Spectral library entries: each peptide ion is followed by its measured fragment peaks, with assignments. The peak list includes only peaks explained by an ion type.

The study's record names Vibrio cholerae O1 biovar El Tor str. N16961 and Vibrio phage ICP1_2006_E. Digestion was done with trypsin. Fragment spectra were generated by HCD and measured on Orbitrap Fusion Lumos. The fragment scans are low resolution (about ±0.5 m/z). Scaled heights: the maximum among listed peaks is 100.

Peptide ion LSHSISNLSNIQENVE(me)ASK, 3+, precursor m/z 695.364
147.07 42 y1
234.07 77 y2
305.09 59 y3
338.17 68 b3
407.15 56 b4-H2O
425.17 100 b4
430.23 47 y4-H2O
448.20 69 y4
520.18 67 b5-H2O
538.18 49 b5
547.29 41 y5
661.26 61 y6
721.25 69 b7-H2O or y13-H2O²⁺
739.28 84 b7
790.22 49 y7
901.31 41 y8-NH3
918.37 45 y8
Confidence: very likely, 90%

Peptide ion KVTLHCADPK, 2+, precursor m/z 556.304
110.05 40 imm H
129.09 79 y1-H2O
147.07 40 y1
226.11 21 y2-H2O
228.03 5 b2
244.06 100 y2
290.15 10 b5²⁺
312.04 12 b3-NH3
414.31 6 a4
533.07 6 y5
551.30 9 a5
579.26 7 b5
670.14 5 y6
868.30 18 b8
Confidence: near certain, 99%